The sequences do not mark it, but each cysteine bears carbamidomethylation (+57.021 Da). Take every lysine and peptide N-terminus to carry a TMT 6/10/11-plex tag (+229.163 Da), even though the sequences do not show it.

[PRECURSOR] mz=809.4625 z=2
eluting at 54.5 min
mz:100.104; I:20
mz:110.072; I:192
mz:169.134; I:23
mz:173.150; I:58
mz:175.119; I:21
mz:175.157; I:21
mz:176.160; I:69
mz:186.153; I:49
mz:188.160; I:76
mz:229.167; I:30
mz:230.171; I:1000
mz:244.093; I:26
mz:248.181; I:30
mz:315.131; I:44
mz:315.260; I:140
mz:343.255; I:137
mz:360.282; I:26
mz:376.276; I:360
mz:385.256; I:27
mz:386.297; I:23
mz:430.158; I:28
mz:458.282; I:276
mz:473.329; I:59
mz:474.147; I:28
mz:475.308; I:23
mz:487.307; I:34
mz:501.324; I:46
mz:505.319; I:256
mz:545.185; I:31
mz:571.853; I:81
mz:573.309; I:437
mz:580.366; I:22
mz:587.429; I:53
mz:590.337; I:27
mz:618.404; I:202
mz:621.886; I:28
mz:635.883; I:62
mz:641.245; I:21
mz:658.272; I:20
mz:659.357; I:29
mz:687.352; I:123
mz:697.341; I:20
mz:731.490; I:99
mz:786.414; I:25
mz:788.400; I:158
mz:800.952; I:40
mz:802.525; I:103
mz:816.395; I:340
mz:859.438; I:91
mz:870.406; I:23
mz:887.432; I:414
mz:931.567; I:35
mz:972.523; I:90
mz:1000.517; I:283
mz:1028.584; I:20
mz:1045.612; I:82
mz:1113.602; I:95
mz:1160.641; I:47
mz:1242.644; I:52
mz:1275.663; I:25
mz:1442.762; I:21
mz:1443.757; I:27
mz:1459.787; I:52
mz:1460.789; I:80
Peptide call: LDDNEALIEK
Assignment confidence: almost certain
Modified residues: only the fixed ones | Calculated mass: 1616.9027 Da | Share of listed intensity explained: 79% | Backbone bonds with an ion: 9 of 9 | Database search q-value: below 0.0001 | Precursor neutral mass: 1616.910 Da
Peak identities: 376.276 y1+, 505.319 y2+, 618.404 y3+, 731.490 y4+, 802.525 y5+, 931.567 y6+, 1045.612 y7+, 1160.641 y8+, 1275.663 y9+, 343.255 b1+, 458.282 b2+, 573.309 b3+, 687.352 b4+, 816.395 b5+, 887.432 b6+, 1000.517 b7+, 1113.602 b8+, 1242.644 b9+, 487.307 y2-H2O+, 1028.584 y7-NH3+, 870.406 b6-NH3+, 315.260 a1+, 659.357 a4+, 788.400 a5+, 859.438 a6+, 972.523 a7+, 800.952 precursor-NH3++, 244.093 NE internal, 315.131 NEA internal, 430.158 DNEA internal, 474.147 DDNE internal, 230.171 tag ion

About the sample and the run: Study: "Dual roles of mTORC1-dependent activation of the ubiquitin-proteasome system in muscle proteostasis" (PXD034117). Derived from Mus musculus. Experimental condition: material: skeletal muscle. Protease: trypsin. The mass spectrometer used for acquisition was Q Exactive HF.